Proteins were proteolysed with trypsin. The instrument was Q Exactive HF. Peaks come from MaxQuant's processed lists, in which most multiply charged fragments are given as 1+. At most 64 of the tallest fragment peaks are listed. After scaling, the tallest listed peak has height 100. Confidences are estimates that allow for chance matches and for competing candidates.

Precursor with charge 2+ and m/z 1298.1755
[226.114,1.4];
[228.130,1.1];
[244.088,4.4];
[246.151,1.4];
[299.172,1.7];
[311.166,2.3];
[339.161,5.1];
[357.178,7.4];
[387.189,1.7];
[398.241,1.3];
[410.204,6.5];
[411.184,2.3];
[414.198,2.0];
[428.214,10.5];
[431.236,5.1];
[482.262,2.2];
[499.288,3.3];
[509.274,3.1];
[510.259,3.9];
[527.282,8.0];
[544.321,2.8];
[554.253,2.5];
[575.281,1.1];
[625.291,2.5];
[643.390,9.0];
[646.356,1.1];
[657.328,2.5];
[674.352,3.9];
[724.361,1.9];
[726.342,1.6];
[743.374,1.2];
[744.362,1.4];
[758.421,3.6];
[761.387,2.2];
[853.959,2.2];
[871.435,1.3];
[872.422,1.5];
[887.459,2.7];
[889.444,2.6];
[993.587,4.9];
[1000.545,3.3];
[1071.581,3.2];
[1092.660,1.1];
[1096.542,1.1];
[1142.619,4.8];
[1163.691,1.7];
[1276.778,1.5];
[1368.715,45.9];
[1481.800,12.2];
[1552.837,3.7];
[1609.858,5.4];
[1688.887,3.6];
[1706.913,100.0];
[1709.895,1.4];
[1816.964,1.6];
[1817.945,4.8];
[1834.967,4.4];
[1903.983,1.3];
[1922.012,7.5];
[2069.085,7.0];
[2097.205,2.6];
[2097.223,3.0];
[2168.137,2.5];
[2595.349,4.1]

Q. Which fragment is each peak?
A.
1706.91,y17
1368.72,y13
1481.80,y14
428.21,b4
643.39,y6
527.28,b5
1922.01,y19
357.18,b3
2069.09,y20
410.20,b4-H2O
1609.86,y16
431.24,y4
1817.95,y18-NH3
1142.62,y11
1834.97,y18
2595.35,prec
674.35,b6
510.26,b5-NH3
1552.84,y15
758.42,y7
1688.89,y17-H2O
499.29,a5
1000.55,y9
1071.58,y10
509.27,b5-H2O
544.32,y5
887.46,y8
889.44,b8
2168.14,y21
657.33,b6-NH3
411.18,b4-NH3
853.96,y17++
761.39,b7
482.26,int(PEAAL)
299.17,int(NIA)
1816.96,y18-H2O
872.42,b8-NH3
744.36,b7-NH3
398.24,int(NIAV)
1903.98,y19-H2O
871.44,b8-H2O
743.37,b7-H2O
646.36,a6
1096.54,b11-H2O

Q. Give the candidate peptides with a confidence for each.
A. ENIAVFSQPGALPEAALEDVIGQAR (99%)

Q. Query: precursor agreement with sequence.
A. Theory gives m/z 1298.1743; the error is then +0.9 ppm.